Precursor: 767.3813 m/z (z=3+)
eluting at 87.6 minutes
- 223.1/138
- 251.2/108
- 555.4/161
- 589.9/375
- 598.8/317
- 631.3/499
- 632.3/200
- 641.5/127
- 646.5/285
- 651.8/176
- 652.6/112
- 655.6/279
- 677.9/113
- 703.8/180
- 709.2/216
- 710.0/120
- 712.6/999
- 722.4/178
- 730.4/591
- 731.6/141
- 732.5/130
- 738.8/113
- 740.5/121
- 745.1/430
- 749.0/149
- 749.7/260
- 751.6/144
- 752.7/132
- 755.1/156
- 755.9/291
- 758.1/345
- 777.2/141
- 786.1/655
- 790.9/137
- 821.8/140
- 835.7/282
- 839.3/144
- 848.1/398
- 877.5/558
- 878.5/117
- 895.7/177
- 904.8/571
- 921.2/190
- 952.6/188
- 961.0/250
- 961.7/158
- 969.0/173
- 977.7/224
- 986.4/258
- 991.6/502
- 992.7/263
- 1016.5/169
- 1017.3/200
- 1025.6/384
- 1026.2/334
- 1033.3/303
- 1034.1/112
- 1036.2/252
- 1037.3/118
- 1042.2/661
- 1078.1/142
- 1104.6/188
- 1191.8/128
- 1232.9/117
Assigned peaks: 631.3 y6 | 730.4 y7 | 877.5 y8 | 991.6 y9 | 1104.6 y10 | 1191.8 y11 | 722.4 y13^2 | 790.9 y14^2 | 848.1 y15^2 | 904.8 y16^2 | 961.0 y17^2 | 1025.6 y18^2 | 251.2 b2 | 555.4 b9^2 | 598.8 b10^2 | 655.6 b11^2 | 712.6 b12^2 | 786.1 b13^2 | 835.7 b14^2 | 921.2 b16^2 | 977.7 b17^2 | 1042.2 b18^2 | 589.9 b10-H2O^2 | 1033.3 b18-H2O^2 | 223.1 a2 | 632.3 y6 13C | 731.6 y7 13C | 878.5 y8 13C | 992.7 y9 13C
Possible sequences: {"SYELLNHDHSLNFVGNIEAK": "99%"}
PTMs: none | Chemical formula: C102H154N28O33 | Precursor mass error: -0.5 ppm | Matched intensity: 60% | Backbone bonds with an ion: 15 of 19 | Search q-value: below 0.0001 | From protein: Phosphate acyltransferase (plsX, A6QGC9) | Residues: 189-208 | Taxon: Staphylococcus aureus | Neutral mass: 2299.122 Da | Order not fixed by the main ion series: S1-Y2, D8-H9, G15-N16, A19-K20

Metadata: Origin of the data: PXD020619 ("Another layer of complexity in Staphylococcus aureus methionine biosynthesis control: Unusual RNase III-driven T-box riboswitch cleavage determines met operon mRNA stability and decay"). Sample: Staphylococcus aureus subsp. aureus str. Newman. The sample: strain: Newman; material: cells; medium: chemically defined medium without methionine; treatment: methionine addition after methionine deprivation; dose: 10 mM methionine; time: 60 min after methionine addition; method: Orbitrap Elite, label-free. The proteins had been digested by trypsin. MS/MS fragmentation: CID. The fragment scans are low resolution (about ±0.5 m/z).